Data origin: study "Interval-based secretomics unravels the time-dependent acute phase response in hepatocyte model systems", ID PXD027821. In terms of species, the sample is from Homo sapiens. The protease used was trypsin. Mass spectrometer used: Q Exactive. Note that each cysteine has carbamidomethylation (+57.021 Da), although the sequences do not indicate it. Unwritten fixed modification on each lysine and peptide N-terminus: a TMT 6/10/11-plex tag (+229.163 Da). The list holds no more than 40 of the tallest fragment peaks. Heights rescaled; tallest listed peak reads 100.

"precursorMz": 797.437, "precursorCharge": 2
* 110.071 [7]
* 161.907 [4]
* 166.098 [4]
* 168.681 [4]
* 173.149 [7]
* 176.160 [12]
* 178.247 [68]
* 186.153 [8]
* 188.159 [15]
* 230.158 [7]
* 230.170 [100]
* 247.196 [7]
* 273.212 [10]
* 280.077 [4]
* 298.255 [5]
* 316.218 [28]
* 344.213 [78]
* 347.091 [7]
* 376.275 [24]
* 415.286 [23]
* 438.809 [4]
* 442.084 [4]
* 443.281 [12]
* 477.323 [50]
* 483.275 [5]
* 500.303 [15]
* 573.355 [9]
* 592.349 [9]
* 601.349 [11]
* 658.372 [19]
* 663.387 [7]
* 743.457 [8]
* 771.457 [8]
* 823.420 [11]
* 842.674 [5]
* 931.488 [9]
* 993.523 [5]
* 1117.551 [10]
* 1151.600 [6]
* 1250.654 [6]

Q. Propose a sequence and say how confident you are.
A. NVGTGLCADTK (very high, 99%)

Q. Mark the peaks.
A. 376.275 = y_1, 477.323 = y_2, 592.349 = y_3, 663.387 = y_4, 823.420 = y_5, 993.523 = y_7, 1151.600 = y_9, 1250.654 = y_10, 344.213 = b_1, 443.281 = b_2, 500.303 = b_3, 601.349 = b_4, 658.372 = b_5, 771.457 = b_6, 931.488 = b_7, 1117.551 = b_9, 483.275 = b_3-NH3, 316.218 = a_1, 415.286 = a_2, 573.355 = a_4, 743.457 = a_6, 230.170 = intact tag

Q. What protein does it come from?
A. Polypeptide N-acetylgalactosaminyltransferase 10 (GALNT10, Q86SR1), residues 465 to 475.

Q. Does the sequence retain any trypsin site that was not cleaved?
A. None present.

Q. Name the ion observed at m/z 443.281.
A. m/z 443.281 is labelled b_2, which refers to the first 2 residues (NV), charge 1+.

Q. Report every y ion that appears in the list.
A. y1, y2, y3, y4, y5, y7, y9 and y10.